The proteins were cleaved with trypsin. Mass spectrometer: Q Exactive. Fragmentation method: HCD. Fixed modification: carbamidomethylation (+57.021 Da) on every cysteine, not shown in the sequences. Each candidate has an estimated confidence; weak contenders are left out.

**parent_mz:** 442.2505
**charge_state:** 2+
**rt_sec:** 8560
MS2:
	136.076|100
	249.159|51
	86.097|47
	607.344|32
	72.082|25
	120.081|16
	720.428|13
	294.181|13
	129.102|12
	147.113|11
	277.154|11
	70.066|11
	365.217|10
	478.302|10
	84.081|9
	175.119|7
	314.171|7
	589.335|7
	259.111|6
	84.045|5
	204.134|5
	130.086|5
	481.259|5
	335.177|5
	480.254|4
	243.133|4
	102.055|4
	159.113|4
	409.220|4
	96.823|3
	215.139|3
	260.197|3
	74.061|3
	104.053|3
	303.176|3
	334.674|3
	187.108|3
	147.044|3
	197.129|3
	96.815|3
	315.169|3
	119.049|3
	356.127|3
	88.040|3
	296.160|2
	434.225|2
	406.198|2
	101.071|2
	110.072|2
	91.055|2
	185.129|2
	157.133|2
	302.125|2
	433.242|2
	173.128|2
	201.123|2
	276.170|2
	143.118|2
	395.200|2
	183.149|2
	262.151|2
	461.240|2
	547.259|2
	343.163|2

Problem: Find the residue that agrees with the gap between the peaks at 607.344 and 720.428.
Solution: A residue mass of 113.084, that of leucine or isoleucine (L/I), matches the observed gap of 113.084.

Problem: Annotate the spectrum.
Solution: [(84.045, "Imm-E-H2O"), (84.081, "Imm-K-NH3"), (86.097, "Imm-L/I"), (102.055, "Imm-E"), (120.081, "Imm-F"), (129.102, "y1-H2O"), (130.086, "y1-NH3"), (136.076, "Imm-Y"), (147.113, "y1"), (157.133, "internal LA-CO"), (185.129, "internal LA"), (215.139, "internal LE-CO"), (243.133, "internal LE"), (249.159, "a2"), (276.170, "y2-H2O"), (277.154, "b2"), (294.181, "y2"), (296.160, "internal ELA-H2O"), (314.171, "internal ELA"), (365.217, "y3"), (406.198, "b3"), (433.242, "prec-H2O++"), (461.240, "internal ELAF"), (478.302, "y4"), (589.335, "y5-H2O"), (607.344, "y5"), (720.428, "y6")]

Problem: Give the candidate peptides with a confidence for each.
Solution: YLELAFK
Est. probability: 99%

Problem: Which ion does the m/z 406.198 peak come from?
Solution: The peak at m/z 406.198 is the ion b3, which here means the first 3 residues (YLE), charge 1+.

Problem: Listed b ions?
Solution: b2 and b3.

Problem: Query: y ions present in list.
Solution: y1, y2, y3, y4, y5 and y6.

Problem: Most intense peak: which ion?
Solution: You are looking at Imm-Y at m/z 136.076, which corresponds to the immonium ion of tyrosine.